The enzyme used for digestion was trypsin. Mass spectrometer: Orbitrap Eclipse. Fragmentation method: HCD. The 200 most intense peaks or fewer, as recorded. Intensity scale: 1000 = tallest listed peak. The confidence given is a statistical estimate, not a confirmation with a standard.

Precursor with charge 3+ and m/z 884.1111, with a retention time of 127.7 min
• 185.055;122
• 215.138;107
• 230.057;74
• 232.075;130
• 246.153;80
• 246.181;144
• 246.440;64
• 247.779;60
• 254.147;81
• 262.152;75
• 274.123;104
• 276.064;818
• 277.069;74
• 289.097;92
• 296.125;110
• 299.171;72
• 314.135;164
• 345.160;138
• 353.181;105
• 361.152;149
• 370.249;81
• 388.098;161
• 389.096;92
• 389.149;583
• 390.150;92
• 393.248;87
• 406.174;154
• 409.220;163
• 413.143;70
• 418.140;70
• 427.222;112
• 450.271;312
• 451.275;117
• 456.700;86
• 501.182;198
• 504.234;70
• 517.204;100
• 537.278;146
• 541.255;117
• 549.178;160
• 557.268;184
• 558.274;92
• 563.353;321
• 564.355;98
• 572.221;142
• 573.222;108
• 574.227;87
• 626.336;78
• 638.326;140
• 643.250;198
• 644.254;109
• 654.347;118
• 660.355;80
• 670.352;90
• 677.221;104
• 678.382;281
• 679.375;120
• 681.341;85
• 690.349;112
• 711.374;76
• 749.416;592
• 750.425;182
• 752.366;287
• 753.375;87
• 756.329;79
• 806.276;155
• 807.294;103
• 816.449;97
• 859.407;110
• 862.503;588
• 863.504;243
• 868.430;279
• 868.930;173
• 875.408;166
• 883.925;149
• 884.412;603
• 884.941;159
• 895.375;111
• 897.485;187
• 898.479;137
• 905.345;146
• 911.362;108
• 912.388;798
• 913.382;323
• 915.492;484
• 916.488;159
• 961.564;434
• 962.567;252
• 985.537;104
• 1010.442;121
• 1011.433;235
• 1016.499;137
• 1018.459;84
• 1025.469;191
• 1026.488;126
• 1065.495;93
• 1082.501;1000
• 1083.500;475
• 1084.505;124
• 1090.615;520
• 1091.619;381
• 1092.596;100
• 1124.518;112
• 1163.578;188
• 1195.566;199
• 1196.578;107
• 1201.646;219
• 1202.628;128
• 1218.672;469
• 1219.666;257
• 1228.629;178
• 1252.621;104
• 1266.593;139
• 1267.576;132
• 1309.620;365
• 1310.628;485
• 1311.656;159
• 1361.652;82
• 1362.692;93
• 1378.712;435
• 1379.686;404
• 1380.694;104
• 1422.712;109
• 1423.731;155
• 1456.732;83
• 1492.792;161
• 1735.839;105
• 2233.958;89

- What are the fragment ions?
  y9 1082.50
y7 912.39
y12 13C 1310.63
b9 915.49
y9 13C 1083.50
y12 1309.62
y6 752.37
y16^2+ 868.43
y10 1195.57
y8 1025.47
b9-H2O 897.49
b6-H2O 557.27
b12 1228.63
y16^2+ 13C 868.93
internal PSE 314.14
y3 409.22
b9 13C 916.49
y4 537.28
y5 638.33
y9 13C2 1084.51
y7-NH3 895.38
y16-H2O^2+ 859.41
internal PSE-H2O 296.13
y13 1422.71
y10 13C 1196.58
a2 215.14
b4-H2O 353.18
y16 1735.84
y11 1252.62
y9-NH3 1065.50
b6-H2O 13C 558.27
b7-H2O 670.35
y6 13C 753.38
y7^2+ 456.70
y2 246.15
internal GLQ 299.17
y8-H2O^2+ 504.23

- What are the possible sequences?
  ELGAFGLQVPSELGGLGLC[Carbamidomethyl]NTQYAR
Est. probability: 0.99

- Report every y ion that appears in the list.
  y2, y3, y4, y5, y6, y7, y8, y9, y10, y11, y12, y13 and y16.

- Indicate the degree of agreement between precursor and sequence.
  Theory gives m/z 884.1146; the error is then -4.0 ppm.